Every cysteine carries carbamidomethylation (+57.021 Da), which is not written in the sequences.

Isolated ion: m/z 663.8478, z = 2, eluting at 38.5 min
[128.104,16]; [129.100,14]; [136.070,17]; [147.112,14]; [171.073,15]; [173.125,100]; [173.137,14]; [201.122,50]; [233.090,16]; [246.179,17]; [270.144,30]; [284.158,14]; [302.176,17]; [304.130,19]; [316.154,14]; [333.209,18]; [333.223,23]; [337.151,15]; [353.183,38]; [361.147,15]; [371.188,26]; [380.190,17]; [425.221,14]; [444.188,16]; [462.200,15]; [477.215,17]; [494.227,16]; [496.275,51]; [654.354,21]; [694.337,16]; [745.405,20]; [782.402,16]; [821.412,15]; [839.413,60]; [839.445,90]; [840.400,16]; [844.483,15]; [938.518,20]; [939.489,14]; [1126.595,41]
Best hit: TVTSVGGAGTYSVK (0.99)
Calculated monoisotopic mass: 1325.6827 Da | Matched intensity: 48% | Order not shown by the fragments: T1-V2, S4-V5, G7-A8, G9-T10
Interpreted peaks:
129.100	y1-H2O
147.112	y1
173.125	a2
201.122	b2
246.179	y2
284.158	b3-H2O
302.176	b3
333.209	y3
371.188	b4-H2O
496.275	y4
654.354	y6
782.402	y8
821.412	y9-H2O
839.413	y9
1126.595	y12

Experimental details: The sample was obtained from Arabidopsis thaliana. The proteins were cleaved with trypsin.